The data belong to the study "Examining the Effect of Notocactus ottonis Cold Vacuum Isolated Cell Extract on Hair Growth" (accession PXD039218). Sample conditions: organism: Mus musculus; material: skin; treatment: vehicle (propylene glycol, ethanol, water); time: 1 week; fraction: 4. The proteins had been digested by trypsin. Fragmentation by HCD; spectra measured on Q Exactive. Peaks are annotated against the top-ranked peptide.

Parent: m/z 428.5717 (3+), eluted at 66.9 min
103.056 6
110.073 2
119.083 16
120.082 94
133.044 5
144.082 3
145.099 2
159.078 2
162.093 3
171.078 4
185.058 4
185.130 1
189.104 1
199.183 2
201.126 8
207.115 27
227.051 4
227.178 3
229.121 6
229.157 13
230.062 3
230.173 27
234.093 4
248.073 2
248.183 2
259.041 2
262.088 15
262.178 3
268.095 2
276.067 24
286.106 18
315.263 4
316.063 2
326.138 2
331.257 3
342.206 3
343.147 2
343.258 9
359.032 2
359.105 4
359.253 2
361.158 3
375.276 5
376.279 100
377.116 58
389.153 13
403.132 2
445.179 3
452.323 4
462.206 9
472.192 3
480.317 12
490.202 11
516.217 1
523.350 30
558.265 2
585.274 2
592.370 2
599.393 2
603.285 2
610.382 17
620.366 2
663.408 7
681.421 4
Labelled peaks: Imm-F 120.08, Imm-C(cam) 133.04, internal-AS 159.08, internal-LA 185.13, internal-LL-28 199.18, internal-DL-28 201.13, internal-LL 227.18, internal-DL 229.12, tag ion 230.17, a2 234.09, internal-C[Carbamidomethyl]D-28 248.07, b2 262.09, y2^2+ 262.18, internal-C[Carbamidomethyl]D 276.07, internal-DLL 342.21, b3-18 359.11, y1-17 359.25, y1 376.28, b3 377.12, internal-C[Carbamidomethyl]DL 389.15, a4 462.21, b4-18 472.19, b4 490.20, y2 523.35, b5-18 585.27, y3-18 592.37, b5 603.29, y3 610.38, y4-18 663.41, y4 681.42
Peptide matches:
1. TC[Carbamidomethyl]DLLASFK[TMT6plex]: 99%
Mods: carbamidomethylation on C2 and a TMT 6/10/11-plex tag on K9 | Theoretical neutral mass: 1282.6794 Da | Cleavages seen: 7 of 8 | Observed mass: 1282.693 Da | Order not shown by the fragments: T1-C2